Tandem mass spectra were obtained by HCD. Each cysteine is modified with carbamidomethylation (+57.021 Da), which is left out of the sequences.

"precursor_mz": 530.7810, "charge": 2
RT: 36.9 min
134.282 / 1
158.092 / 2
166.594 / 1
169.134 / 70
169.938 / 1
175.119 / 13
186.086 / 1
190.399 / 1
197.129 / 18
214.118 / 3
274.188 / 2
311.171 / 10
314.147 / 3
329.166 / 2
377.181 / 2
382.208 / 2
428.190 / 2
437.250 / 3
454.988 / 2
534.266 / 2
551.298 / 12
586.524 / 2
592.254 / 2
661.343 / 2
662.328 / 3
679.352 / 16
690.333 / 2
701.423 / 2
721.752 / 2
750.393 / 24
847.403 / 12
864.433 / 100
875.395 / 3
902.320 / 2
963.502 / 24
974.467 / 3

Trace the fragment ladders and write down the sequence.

From precursor m/z 530.7810 and charge 2+, the neutral mass comes to 1059.547 Da.

y ladder, read from the C-terminal end, beginning with water plus a proton (19.018):
y1 175.119: +156.101 = R
y2 274.188: +99.069 = V
y3 437.250: +163.062 = Y
y4 551.298: +114.048 = N
y5 679.352: +128.054 = Q
y6 750.393: +71.041 = A
y7 864.433: +114.040 = N
y8 963.502: +99.069 = V
From the last y ion to the whole peptide (MH+): 97.05 = P

b series read N-terminus first; origin at a proton (1.007):
b2 197.129: +196.122 = maybe P + V; order not shown
b3 311.171: +114.042 = N
b4 382.208: +71.037 = A

Matched to PVNAQNYVR, 1059.546 Da calc.

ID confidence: 0.99
Matched peaks: 158.092 (y(1)-NH3), 169.134 (a(2)), 175.119 (y(1)), 186.086 (int(NA)), 197.129 (b(2)), 214.118 (int(VN)), 274.188 (y(2)), 311.171 (b(3)), 314.147 (int(NAQ)), 377.181 (int(NYV)), 382.208 (b(4)), 428.190 (int(NAQN)), 437.250 (y(3)), 534.266 (y(4)-NH3), 551.298 (y(4)), 662.328 (y(5)-NH3), 679.352 (y(5)), 750.393 (y(6)), 847.403 (y(7)-NH3), 864.433 (y(7)), 963.502 (y(8))